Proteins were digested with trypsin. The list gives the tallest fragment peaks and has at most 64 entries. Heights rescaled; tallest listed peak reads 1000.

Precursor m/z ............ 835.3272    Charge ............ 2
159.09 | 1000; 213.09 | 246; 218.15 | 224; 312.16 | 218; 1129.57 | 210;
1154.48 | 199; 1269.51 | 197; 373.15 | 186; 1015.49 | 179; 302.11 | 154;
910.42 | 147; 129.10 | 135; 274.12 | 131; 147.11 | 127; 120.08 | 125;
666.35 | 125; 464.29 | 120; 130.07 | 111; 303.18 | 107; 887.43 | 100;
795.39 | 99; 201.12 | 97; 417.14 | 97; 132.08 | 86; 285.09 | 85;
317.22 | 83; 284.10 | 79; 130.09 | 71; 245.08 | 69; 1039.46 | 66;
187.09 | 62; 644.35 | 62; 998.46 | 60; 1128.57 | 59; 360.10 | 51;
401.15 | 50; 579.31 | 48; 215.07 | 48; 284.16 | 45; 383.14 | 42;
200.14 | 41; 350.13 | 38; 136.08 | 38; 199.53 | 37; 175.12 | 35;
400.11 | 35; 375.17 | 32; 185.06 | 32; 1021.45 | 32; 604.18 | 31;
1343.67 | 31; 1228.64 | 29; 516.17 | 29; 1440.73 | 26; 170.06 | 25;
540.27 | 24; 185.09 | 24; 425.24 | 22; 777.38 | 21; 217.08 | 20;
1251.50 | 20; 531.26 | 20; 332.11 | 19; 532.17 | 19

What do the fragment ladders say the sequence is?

A neutral mass of 1668.640 Da follows from the precursor at m/z 835.3272 with charge 2+.

y-ion ladder, read starting at the C-terminus, from H2O plus a proton (19.018):
y1 147.11: +128.09 = K
y2 218.15: +71.04 = A
y3 317.22: +99.07 = V
y4 464.29: +147.07 = F
y5 579.31: +115.02 = D
y6 666.35: +87.04 = S
y7 795.39: +129.04 = E
y8 910.42: +115.03 = D
y9 1039.46: +129.04 = E
y10 1154.48: +115.02 = D
y11 1269.51: +115.03 = D
Between the last y ion and the whole peptide (MH+): 400.14 = a gap of unknown composition

The b series is read from the N-terminus and starts from a proton (1.007):
b 215.07: +214.06 = a gap of unknown composition
b 401.15: +186.08 = W
b 516.17: +115.02 = D

The steps fix (214.06 Da)WDDEDESDFVAK, where a mass stands for residues that they leave open.

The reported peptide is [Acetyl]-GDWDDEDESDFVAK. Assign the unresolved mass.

214.06 = [Acetyl]-GD (calculated 214.059)
The whole peptide comes to 1668.643 Da, against 1668.640 measured.

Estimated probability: 0.99
Fragment assignments:
120.08,immonium F
129.10,y1-H2O
130.09,y1-NH3
147.11,y1
159.09,immonium W
200.14,y2-H2O
201.12,y2-NH3
215.07,b2
217.08,internal ES
218.15,y2
245.08,internal DE
274.12,internal DW-CO
302.11,internal DW
317.22,y3
332.11,internal DES
350.13,internal SDF
360.10,internal DDE
373.15,a3
383.14,b3-H2O
401.15,b3
417.14,internal DWD
464.29,y4
516.17,b4
532.17,internal DWDD
579.31,y5
666.35,y6
777.38,y7-H2O
795.39,y7
910.42,y8
1021.45,y9-H2O
1039.46,y9
1154.48,y10
1251.50,y11-H2O
1269.51,y11
Probable co-eluting peptide: DLPDVIQNELNNQR/2 at m/z 834.42, with y1 175.12, y2 303.18, y4 531.26, b5 540.27, y5 644.35, y7 887.43, y8 1015.49, y9 1128.57